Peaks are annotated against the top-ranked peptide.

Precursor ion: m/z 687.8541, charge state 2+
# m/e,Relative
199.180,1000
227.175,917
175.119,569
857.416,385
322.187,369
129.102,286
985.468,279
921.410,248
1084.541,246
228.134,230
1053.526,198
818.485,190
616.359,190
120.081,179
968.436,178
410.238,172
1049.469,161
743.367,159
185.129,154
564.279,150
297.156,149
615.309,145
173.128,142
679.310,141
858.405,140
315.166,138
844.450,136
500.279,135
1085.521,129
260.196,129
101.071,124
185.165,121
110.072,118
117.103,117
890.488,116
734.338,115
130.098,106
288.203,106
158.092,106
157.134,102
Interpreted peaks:
175.119: y(1)
288.203: y(2)
564.279: y(4)
679.310: y(5)
921.410: y(7)
1049.469: y(8)
227.175: b(2)
158.092: y(1)-NH3
500.279: y(4)-CH4SO
615.309: y(5)-CH4SO
743.367: y(6)-CH4SO
857.416: y(7)-CH4SO
985.468: y(8)-CH4SO
1084.541: y(9)-CH4SO
199.180: a(2)
101.071: Imm-Q
Likeliest peptide: LLVQNQDEM[Oxidation]IR
Assignment confidence: 90%
Modifications: oxidation on M9 | Elemental formula: C57H99N17O20S | Intensity explained: 56% | Neutral mass: 1373.694 Da | Order not fixed by the main ion series: N5-Q6, E8-M9

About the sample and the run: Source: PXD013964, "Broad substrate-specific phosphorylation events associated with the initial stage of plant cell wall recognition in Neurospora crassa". The sample comes from Neurospora crassa. Sample details: strain: FGSC 2489; genotype: wild type; medium: Vogel's salts, pre-grown on 2% sucrose; treatment: glucomannodextrins; dose: 2 mM; time: 2 minute. Enzyme used for proteolysis: trypsin. The measurements were made on Q Exactive.